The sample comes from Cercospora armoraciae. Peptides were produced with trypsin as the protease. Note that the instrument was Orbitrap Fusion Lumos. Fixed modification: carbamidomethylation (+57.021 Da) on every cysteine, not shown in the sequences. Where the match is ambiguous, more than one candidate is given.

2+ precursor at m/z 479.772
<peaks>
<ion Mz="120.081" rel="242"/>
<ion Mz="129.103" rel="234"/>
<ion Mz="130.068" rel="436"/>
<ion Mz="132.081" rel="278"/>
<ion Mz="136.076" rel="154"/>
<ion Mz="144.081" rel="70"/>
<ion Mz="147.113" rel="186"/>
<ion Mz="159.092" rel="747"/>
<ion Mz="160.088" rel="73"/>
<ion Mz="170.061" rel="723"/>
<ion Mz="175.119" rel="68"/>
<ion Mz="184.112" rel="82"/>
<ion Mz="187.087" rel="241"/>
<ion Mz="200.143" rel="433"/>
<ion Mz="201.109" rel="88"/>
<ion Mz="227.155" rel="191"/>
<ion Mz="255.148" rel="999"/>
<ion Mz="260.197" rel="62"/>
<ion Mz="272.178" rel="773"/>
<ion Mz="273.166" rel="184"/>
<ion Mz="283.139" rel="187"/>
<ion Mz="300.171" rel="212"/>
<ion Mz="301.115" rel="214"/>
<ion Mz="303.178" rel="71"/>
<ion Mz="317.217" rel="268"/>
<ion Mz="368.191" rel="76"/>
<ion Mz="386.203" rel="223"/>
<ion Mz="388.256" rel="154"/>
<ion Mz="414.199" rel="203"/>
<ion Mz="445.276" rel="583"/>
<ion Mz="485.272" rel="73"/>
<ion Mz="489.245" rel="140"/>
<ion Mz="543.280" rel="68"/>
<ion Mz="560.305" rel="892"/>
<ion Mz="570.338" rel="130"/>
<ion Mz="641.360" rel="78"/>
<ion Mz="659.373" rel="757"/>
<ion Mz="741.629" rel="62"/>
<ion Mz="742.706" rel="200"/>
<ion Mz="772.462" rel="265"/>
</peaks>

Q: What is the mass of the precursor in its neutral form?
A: With 1.00728 as the proton mass, (m/z − 1.00728) × 2 = 957.529 Da.

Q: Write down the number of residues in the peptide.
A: Length: 9 residues.

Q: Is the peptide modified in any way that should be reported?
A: Yes, it bears deamidation on N4.

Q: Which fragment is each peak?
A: 560.305: y6; 272.178: a2; 659.373: y7; 159.092: Imm-W; 445.276: y5; 317.217: y3; 772.462: y8; 129.103: y1-H2O; 301.115: int. N[Deamidated]GAG; 300.171: b2; 147.113: y1; 388.256: y4; 543.280: y6-NH3; 260.197: y2

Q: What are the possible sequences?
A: WLVN[Deamidated]GAGLK
Certainty: 0.99
Alternative assignments: none close

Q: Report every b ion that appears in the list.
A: b2.

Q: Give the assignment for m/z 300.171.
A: At m/z 300.171 the ion is b2, which denotes the first 2 residues (WL), charge 1+.

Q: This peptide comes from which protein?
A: Glucose-methanol-choline oxidoreductase N-terminal domain-containing protein (CKM354_001254900, A0A9P3FM94, Cercospora kikuchii), residues 188 to 196; the same sequence is also encoded elsewhere (other genes: 1).